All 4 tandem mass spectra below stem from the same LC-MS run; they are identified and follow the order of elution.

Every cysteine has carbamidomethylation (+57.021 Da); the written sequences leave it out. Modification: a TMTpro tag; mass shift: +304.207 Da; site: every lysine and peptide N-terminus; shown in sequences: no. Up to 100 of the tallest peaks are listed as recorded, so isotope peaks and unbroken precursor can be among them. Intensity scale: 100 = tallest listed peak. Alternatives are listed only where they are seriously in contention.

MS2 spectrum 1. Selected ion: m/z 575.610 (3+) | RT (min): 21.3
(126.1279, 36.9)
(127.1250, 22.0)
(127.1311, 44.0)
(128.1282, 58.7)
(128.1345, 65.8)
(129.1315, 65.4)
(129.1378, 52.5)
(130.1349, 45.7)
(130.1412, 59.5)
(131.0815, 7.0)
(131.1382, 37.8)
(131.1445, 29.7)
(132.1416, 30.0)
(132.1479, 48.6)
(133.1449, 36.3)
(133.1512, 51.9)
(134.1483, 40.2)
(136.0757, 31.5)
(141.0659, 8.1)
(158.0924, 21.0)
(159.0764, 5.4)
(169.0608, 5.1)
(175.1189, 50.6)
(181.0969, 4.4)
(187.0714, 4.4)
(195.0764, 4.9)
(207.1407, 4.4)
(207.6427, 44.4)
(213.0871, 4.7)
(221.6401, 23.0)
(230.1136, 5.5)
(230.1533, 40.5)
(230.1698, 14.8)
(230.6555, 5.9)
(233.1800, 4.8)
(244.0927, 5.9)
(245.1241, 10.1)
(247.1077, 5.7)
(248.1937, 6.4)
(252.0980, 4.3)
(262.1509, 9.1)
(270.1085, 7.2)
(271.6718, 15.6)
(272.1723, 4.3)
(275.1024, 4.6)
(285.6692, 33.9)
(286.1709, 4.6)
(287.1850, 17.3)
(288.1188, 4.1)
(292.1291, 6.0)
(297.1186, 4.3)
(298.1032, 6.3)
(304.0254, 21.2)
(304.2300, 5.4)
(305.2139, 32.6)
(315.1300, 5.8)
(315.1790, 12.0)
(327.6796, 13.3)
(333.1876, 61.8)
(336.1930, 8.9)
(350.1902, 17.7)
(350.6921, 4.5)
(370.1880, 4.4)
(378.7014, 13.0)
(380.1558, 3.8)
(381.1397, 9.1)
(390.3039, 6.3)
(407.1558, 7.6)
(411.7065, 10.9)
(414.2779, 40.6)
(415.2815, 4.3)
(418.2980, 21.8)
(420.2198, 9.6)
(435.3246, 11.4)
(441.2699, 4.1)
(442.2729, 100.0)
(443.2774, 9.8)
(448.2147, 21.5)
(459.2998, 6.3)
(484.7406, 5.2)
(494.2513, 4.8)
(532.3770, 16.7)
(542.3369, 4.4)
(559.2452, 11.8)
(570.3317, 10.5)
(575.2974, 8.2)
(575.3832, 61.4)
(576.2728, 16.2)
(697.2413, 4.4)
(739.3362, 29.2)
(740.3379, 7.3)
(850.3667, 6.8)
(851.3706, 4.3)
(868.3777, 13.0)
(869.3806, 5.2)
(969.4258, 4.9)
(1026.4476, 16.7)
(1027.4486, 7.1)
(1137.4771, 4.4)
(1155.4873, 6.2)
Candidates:
  HQEGTEYQDASR, 99%
Identified fragments: 126.1279 = reporter ion, 127.1250 = reporter ion, 127.1311 = reporter ion, 128.1282 = reporter ion, 128.1345 = reporter ion, 129.1315 = reporter ion, 129.1378 = reporter ion, 130.1349 = reporter ion, 130.1412 = reporter ion, 131.0815 = internal GT-CO, 131.1382 = reporter ion, 131.1445 = reporter ion, 132.1416 = reporter ion, 132.1479 = reporter ion, 133.1449 = reporter ion, 133.1512 = reporter ion, 134.1483 = reporter ion, 136.0757 = imm. Y, 141.0659 = internal GT-H2O, 158.0924 = y1-NH3, 159.0764 = internal GT, 169.0608 = internal EG-H2O, 175.1189 = y1, 187.0714 = internal EG, 221.6401 = b1 2+, 244.0927 = internal QD, 245.1241 = y2-NH3, 262.1509 = y2, 270.1085 = internal EGT-H2O, 285.6692 = b2 2+, 286.1709 = b2 2+ iso1, 288.1188 = internal EGT, 292.1291 = internal YQ, 297.1186 = internal QEG-H2O, 305.2139 = whole tag, 315.1300 = internal QEG, 315.1790 = y3-H2O, 333.1876 = y3, 350.1902 = b3 2+, 350.6921 = b3 2+ iso1, 370.1880 = b4-NH3 2+, 378.7014 = b4 2+, 407.1558 = internal YQD, 414.2779 = a1, 415.2815 = a1 iso1, 420.2198 = b5-H2O 2+, 442.2729 = b1, 443.2774 = b1 iso1, 448.2147 = y4, 484.7406 = b6-H2O 2+, 542.3369 = a2, 559.2452 = y5-NH3, 570.3317 = b2, 739.3362 = y6, 740.3379 = y6 iso1, 850.3667 = y7-H2O, 851.3706 = y7-H2O iso1, 868.3777 = y7, 869.3806 = y7 iso1, 969.4258 = y8, 1026.4476 = y9, 1027.4486 = y9 iso1, 1137.4771 = y10-H2O, 1155.4873 = y10

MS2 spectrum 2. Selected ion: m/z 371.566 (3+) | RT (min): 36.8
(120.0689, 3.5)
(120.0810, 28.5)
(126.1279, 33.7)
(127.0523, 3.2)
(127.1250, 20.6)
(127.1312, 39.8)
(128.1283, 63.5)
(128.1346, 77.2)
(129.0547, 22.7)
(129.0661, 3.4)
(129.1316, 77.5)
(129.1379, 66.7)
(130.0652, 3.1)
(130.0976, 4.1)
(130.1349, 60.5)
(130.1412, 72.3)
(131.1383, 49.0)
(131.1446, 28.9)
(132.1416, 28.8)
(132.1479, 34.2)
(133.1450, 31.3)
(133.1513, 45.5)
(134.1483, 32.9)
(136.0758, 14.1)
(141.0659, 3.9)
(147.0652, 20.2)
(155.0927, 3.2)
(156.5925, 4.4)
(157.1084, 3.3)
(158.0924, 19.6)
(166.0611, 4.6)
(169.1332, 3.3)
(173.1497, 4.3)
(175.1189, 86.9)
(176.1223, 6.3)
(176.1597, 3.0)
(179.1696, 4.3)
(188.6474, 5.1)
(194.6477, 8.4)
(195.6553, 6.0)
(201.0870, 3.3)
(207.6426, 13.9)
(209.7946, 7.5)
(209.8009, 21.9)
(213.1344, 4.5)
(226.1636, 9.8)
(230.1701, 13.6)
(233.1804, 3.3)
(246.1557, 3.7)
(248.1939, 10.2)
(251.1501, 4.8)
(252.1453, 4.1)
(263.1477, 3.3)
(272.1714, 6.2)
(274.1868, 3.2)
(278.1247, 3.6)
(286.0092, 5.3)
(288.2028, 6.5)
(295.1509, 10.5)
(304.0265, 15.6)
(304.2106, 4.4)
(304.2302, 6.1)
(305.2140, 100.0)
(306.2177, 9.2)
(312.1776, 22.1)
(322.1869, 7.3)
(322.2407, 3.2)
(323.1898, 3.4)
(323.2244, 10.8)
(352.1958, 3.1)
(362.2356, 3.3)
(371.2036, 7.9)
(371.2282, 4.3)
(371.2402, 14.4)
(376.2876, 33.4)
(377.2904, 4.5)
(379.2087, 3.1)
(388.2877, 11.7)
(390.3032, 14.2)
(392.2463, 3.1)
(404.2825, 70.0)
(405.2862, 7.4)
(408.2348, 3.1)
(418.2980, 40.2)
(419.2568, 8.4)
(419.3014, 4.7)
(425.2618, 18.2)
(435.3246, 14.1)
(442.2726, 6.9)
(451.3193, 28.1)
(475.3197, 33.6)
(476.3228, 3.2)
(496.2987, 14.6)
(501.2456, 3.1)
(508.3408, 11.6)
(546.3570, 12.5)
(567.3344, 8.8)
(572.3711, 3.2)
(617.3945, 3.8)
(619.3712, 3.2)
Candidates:
  LQAAIHR, 99%
Identified fragments: 126.1279 = reporter ion, 127.1250 = reporter ion, 127.1312 = reporter ion, 128.1283 = reporter ion, 128.1346 = reporter ion, 129.1316 = reporter ion, 129.1379 = reporter ion, 130.1349 = reporter ion, 130.1412 = reporter ion, 131.1383 = reporter ion, 131.1446 = reporter ion, 132.1416 = reporter ion, 132.1479 = reporter ion, 133.1450 = reporter ion, 133.1513 = reporter ion, 134.1483 = reporter ion, 156.5925 = y2 2+, 157.1084 = y1-H2O, 158.0924 = y1-NH3, 175.1189 = y1, 176.1223 = y1 iso1, 213.1344 = y3 2+, 295.1509 = y2-NH3, 305.2140 = whole tag, 306.2177 = whole tag iso1, 312.1776 = y2, 322.1869 = internal AIH, 323.1898 = internal AIH iso1, 390.3032 = a1, 408.2348 = y3-NH3, 418.2980 = b1, 419.3014 = b1 iso1, 425.2618 = y3, 496.2987 = y4, 546.3570 = b2, 567.3344 = y5, 617.3945 = b3

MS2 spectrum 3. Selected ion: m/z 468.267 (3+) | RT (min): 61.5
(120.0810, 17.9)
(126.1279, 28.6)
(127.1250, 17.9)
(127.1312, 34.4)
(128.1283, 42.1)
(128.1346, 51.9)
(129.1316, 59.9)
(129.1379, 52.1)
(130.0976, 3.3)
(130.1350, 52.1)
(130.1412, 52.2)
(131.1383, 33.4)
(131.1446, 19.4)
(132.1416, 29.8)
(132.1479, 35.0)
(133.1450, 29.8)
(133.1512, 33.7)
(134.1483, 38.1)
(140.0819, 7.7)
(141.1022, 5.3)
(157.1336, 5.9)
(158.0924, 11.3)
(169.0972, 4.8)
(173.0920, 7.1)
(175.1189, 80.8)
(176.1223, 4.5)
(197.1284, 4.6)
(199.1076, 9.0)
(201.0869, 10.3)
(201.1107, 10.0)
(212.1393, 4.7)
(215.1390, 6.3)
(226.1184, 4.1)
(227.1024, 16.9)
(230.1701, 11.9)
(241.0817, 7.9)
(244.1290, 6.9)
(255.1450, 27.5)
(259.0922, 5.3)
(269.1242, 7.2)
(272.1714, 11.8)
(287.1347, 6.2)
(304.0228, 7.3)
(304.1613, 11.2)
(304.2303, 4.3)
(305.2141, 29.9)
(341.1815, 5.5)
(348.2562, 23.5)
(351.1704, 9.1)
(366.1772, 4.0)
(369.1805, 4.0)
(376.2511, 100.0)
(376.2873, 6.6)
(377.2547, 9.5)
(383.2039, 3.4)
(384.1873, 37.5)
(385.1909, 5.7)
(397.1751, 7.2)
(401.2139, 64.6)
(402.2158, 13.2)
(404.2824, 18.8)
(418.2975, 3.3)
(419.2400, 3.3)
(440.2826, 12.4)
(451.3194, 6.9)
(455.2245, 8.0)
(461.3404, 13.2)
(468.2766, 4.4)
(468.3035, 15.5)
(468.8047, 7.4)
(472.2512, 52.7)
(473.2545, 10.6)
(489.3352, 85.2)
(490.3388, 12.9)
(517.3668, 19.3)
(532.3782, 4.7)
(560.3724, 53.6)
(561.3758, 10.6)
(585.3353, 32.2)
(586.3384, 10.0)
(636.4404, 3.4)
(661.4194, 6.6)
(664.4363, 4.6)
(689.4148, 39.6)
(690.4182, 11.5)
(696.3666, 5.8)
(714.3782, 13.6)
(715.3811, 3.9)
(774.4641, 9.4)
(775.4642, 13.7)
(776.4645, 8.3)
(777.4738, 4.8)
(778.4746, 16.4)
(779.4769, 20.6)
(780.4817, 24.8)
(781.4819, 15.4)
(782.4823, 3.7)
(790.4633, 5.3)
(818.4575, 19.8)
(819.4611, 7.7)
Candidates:
  AIAEELAPER, 99%
Identified fragments: 126.1279 = reporter ion, 127.1250 = reporter ion, 127.1312 = reporter ion, 128.1283 = reporter ion, 128.1346 = reporter ion, 129.1316 = reporter ion, 129.1379 = reporter ion, 130.1350 = reporter ion, 130.1412 = reporter ion, 131.1383 = reporter ion, 131.1446 = reporter ion, 132.1416 = reporter ion, 132.1479 = reporter ion, 133.1450 = reporter ion, 133.1512 = reporter ion, 134.1483 = reporter ion, 141.1022 = internal AP-CO, 158.0924 = y1-NH3, 169.0972 = internal AP, 173.0920 = internal AE-CO, 175.1189 = y1, 176.1223 = y1 iso1, 199.1076 = internal PE-CO, 201.0869 = internal AE, 201.1107 = y3 2+, 227.1024 = internal PE, 241.0817 = internal EE-H2O, 259.0922 = internal EE, 287.1347 = y2-NH3, 304.1613 = y2, 305.2141 = whole tag, 348.2562 = a1, 376.2511 = b1, 377.2547 = b1 iso1, 383.2039 = y3-H2O, 384.1873 = y3-NH3, 385.1909 = y3-NH3 iso1, 401.2139 = y3, 402.2158 = y3 iso1, 455.2245 = y4-NH3, 461.3404 = a2, 472.2512 = y4, 473.2545 = y4 iso1, 489.3352 = b2, 490.3388 = b2 iso1, 532.3782 = a3, 560.3724 = b3, 561.3758 = b3 iso1, 585.3353 = y5, 586.3384 = y5 iso1, 661.4194 = a4, 689.4148 = b4, 690.4182 = b4 iso1, 696.3666 = y6-H2O, 714.3782 = y6, 715.3811 = y6 iso1, 790.4633 = a5, 818.4575 = b5, 819.4611 = b5 iso1

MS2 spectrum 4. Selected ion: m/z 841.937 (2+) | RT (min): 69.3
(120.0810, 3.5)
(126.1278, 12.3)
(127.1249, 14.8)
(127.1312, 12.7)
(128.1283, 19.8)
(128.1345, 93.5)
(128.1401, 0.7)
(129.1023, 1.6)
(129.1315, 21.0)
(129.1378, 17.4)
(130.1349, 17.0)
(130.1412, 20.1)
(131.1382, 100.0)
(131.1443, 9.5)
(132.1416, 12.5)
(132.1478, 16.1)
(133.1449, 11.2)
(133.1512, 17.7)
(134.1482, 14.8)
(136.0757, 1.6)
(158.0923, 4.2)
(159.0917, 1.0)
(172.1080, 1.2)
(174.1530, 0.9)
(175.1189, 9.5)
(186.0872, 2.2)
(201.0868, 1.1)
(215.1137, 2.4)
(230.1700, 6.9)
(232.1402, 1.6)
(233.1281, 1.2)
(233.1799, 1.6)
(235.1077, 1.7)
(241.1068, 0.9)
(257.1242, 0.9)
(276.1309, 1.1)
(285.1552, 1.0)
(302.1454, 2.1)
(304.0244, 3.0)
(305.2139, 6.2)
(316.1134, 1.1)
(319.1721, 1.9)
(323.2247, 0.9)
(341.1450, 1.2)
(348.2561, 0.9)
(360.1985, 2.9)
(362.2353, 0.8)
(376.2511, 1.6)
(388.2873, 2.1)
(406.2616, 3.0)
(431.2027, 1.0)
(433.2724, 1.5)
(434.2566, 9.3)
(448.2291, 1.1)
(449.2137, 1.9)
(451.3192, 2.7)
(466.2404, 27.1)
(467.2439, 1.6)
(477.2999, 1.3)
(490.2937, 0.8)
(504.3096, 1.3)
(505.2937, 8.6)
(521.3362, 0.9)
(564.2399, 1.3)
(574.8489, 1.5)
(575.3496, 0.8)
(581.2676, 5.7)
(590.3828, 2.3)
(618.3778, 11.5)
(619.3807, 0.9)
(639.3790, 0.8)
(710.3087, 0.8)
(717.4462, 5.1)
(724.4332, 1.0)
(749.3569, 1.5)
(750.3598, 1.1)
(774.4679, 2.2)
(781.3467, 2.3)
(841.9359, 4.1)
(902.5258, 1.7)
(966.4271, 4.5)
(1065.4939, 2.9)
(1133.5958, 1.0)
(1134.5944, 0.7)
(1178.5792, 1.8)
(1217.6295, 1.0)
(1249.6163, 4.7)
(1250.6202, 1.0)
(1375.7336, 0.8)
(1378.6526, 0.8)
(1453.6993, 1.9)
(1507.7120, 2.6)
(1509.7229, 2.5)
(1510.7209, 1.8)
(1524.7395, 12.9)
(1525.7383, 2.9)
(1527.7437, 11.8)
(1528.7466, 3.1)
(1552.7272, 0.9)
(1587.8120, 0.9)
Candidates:
  EALVGQAEDFSGR, 99%
Identified fragments: 120.0810 = imm. F, 126.1278 = reporter ion, 127.1249 = reporter ion, 127.1312 = reporter ion, 128.1283 = reporter ion, 128.1345 = reporter ion, 128.1401 = reporter ion, 129.1315 = reporter ion, 129.1378 = reporter ion, 130.1349 = reporter ion, 130.1412 = reporter ion, 131.1382 = reporter ion, 131.1443 = reporter ion, 132.1416 = reporter ion, 132.1478 = reporter ion, 133.1449 = reporter ion, 133.1512 = reporter ion, 134.1482 = reporter ion, 158.0923 = y1-NH3, 175.1189 = y1, 186.0872 = internal GQ, 201.0868 = internal AE, 215.1137 = y2-NH3, 232.1402 = y2, 235.1077 = internal FS, 257.1242 = internal GQA, 285.1552 = internal VGQ, 302.1454 = y3-NH3, 305.2139 = whole tag, 316.1134 = internal AED, 319.1721 = y3, 406.2616 = a1, 434.2566 = b1, 448.2291 = y4-H2O, 449.2137 = y4-NH3, 466.2404 = y4, 467.2439 = y4 iso1, 477.2999 = a2, 505.2937 = b2, 564.2399 = y5-NH3, 581.2676 = y5, 590.3828 = a3, 618.3778 = b3, 619.3807 = b3 iso1, 710.3087 = y6, 717.4462 = b4, 774.4679 = b5, 781.3467 = y7, 841.9359 = precursor 2+, 902.5258 = b6, 966.4271 = y9, 1065.4939 = y10, 1178.5792 = y11, 1217.6295 = b9, 1249.6163 = y12, 1250.6202 = y12 iso1

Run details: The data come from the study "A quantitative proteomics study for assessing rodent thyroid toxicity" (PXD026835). The biological source of the sample is Rattus norvegicus. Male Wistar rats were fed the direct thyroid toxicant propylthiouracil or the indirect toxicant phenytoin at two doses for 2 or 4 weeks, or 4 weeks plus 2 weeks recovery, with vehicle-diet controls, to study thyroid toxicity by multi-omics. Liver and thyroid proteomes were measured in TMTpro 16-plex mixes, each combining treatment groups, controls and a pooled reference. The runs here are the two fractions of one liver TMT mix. Sample conditions: strain: Wistar (RjHan:WI), male; material: liver; fraction: 2. Peptides were generated by digestion with trypsin. The spectra come from Q Exactive HF, and fragmentation was by HCD.